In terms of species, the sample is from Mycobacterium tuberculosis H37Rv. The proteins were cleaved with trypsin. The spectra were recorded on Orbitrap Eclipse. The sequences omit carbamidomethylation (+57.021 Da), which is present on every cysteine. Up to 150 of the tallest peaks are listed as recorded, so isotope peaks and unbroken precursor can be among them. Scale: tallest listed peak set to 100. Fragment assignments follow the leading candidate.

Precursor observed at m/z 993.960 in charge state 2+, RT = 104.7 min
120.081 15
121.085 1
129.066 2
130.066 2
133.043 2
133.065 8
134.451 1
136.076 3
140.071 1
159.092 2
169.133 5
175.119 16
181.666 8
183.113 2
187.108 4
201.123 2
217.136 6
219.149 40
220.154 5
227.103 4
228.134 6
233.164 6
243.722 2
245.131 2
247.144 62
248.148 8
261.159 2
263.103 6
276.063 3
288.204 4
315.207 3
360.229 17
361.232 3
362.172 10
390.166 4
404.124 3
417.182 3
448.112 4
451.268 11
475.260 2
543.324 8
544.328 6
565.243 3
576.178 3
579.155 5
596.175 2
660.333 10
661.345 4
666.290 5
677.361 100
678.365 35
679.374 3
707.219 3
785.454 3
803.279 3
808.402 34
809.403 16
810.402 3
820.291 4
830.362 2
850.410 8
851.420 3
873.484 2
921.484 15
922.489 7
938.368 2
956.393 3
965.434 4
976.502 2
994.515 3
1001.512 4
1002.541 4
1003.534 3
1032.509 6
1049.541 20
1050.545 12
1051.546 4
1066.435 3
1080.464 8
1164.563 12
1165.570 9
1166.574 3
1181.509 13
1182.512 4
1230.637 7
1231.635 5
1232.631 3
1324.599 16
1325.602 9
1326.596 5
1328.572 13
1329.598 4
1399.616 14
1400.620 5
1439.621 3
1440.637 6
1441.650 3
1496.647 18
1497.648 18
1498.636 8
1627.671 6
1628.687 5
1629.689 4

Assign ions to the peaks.
175.119: y1 +R
288.204: y2 +L
451.268: y3 +Y
677.361: y5 +PE
808.402: y6 +M
921.484: y7 +L
1049.541: y8 +Q
1164.563: y9 +D
1324.599: y10 +C
1439.621: y11 +D
1496.647: y12 +G
1627.671: y13 +M
247.144: b2 +VF
360.229: b3 +I
938.368: b8
1066.435: b9 +Q
660.333: y5-17
1032.509: y8-17
219.149: a2
217.136: int(IM-28)
227.103: int(PE)
233.164: int(FI-28)
245.131: int(IM)
261.159: int(FI)
276.063: int(DC)
390.166: int(PEY)
404.124: int(CDQ)
417.182: int(IMGD)
448.112: int(GDCD)
120.081: imm. F
133.043: imm. C(cam)
136.076: imm. Y
121.085: imm. F iso1
220.154: a2 iso1
248.148: b2 iso1
361.232: b3 iso1
678.365: y5 iso1
679.374: y5 iso2
809.403: y6 iso1
810.402: y6 iso2
922.489: y7 iso1
1050.545: y8 iso1
1051.546: y8 iso2
1165.570: y9 iso1
1166.574: y9 iso2
1325.602: y10 iso1
1326.596: y10 iso2
1497.648: y12 iso1
1628.687: y13 iso1
1629.689: y13 iso2

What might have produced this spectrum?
{"VFIMGDCDQLMPEYLR": "99%"}
Apparently also in the isolation window: FDVVQAFTDDALTTCER, 2+, precursor 994.46. Ions: b2 263.103, b3 362.172, y5 666.290, y7 850.410, y8 965.434, y9 1080.464, y10 1181.509, y11 1328.572, y12 1399.616